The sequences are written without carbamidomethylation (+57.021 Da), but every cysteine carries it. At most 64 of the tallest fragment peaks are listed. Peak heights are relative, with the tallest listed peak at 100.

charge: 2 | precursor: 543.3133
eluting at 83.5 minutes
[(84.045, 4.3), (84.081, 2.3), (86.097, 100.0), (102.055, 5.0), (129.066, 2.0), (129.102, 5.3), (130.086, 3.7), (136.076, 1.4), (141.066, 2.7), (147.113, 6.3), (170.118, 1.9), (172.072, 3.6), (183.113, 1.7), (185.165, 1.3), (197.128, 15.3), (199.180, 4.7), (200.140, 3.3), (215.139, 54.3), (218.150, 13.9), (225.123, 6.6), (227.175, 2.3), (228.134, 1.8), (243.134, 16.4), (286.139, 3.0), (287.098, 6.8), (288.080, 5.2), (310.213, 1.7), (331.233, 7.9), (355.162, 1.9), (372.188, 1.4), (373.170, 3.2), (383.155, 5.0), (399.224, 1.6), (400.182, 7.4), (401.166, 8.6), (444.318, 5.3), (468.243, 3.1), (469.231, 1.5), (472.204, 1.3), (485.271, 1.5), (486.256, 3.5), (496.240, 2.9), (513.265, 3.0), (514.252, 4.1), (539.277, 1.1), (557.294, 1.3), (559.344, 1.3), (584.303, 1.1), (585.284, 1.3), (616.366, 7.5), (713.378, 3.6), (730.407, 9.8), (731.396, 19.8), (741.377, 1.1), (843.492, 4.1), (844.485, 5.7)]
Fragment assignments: {"147.113": "y1", "218.150": "y2", "331.233": "y3", "444.318": "y4", "559.344": "y5", "616.366": "y6", "730.407": "y7", "843.492": "y8", "243.134": "b2", "129.102": "y1-H2O", "130.086": "y1-NH3", "200.140": "y2-H2O", "713.378": "y7-NH3", "225.123": "b2-H2O", "102.055": "a1", "215.139": "a2", "172.072": "int(NG)", "199.180": "int(LI-CO)", "227.175": "int(LI)", "228.134": "int(IN)", "286.139": "int(GDL)", "287.098": "int(NGD)", "399.224": "int(GDLI)", "400.182": "int(INGD)", "84.045": "imm(E-H2O)", "84.081": "imm(K-NH3)", "86.097": "imm(L/I)"}
Proposed sequence: ELINGDLIAK, probability 99%
Modified residues: none
Share of listed intensity explained: 73%
Bond coverage: 8 of 9
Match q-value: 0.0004
Protein match: Photosystem I reaction center subunit III (LOC100807732, A0A0R4J389)
Protein positions: 213-222
Protein's organism: Glycine max
Neutral mass: 1084.612 Da
Order taken from the database: E1-L2

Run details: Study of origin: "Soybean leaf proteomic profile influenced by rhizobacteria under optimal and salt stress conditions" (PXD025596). Taxon: Glycine max. Sample conditions: material: leaf; setting: growth chamber, vermiculite; time: 28 days after planting. Proteins were proteolysed with trypsin. The instrument used was Q Exactive HF.